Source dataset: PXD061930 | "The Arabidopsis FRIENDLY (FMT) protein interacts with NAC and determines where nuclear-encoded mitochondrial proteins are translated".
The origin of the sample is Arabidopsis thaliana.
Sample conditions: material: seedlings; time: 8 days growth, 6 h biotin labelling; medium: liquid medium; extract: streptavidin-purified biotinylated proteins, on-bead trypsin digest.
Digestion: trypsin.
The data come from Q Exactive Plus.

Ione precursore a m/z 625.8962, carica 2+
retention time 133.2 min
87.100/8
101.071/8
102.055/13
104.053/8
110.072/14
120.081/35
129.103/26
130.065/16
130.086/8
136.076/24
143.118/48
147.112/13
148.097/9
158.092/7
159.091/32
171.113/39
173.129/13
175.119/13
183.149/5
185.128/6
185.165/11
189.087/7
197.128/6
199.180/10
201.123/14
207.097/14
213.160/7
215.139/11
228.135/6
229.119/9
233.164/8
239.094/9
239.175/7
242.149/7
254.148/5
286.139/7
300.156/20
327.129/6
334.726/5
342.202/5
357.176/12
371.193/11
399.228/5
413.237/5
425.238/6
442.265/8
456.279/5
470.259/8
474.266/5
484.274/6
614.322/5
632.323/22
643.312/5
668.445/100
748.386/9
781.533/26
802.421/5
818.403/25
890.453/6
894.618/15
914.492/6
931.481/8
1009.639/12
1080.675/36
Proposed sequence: AVADLLPILVAR
Posterior probability: 99%
Alternative assignments: -
Modifications: none; Chemical formula: C58H103N15O15; Calculated mass: 1249.7758 Da; Error: +1.6 ppm; Intensity explained: 43%; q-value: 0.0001; Precursor neutral mass: 1249.778 Da; Order not fixed by the main ion series: A1-V2, P7-A11
Peaks accounted for:
a2	143.118
y1-NH3	158.092
b2	171.113
y1	175.119
b3	242.149
VAD internal	286.139
ADL internal	300.156
y6 2+	334.726
DLL internal	342.202
b4	357.176
ADLL internal	413.237
a5	442.265
b5	470.259
y6	668.445
y7	781.533
y8	894.618
y9	1009.639
y10	1080.675